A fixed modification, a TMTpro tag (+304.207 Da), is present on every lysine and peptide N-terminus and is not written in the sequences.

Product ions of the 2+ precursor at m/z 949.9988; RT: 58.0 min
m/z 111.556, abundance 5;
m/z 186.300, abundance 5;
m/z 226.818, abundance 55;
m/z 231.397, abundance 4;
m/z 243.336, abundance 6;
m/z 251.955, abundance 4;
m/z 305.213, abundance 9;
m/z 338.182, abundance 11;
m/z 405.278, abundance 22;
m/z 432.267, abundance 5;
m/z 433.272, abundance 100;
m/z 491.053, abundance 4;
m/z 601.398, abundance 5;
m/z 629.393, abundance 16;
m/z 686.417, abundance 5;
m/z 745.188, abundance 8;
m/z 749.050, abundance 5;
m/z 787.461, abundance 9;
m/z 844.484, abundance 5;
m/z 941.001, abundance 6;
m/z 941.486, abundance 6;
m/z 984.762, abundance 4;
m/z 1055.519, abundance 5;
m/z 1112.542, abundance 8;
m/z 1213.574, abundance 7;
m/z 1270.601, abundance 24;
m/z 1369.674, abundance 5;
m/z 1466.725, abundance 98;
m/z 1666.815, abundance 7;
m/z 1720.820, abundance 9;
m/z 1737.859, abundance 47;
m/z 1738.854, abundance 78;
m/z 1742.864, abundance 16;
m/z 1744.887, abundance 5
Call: QPVGTGPYQLSEYR
Match confidence: secure, 99%
Next best: none
Calculated monoisotopic mass: 1897.9859 Da
Mass error: -1.5 ppm
Explained intensity: 56%
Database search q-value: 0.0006
Residues the ladder does not order: P7-E12, Y13-R14
Fragment annotation:
305.213: intact tag
338.182: y2
405.278: a1
433.272: b1
601.398: a3
629.393: b3
686.417: b4
787.461: b5
844.484: b6
941.001: prec-H2O 2+
941.486: prec-NH3 2+
1055.519: y8
1112.542: y9
1213.574: y10
1270.601: y11
1369.674: y12
1466.725: y13

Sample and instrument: Enzyme used for proteolysis: trypsin. Measurements were performed with Orbitrap Fusion Lumos as the instrument.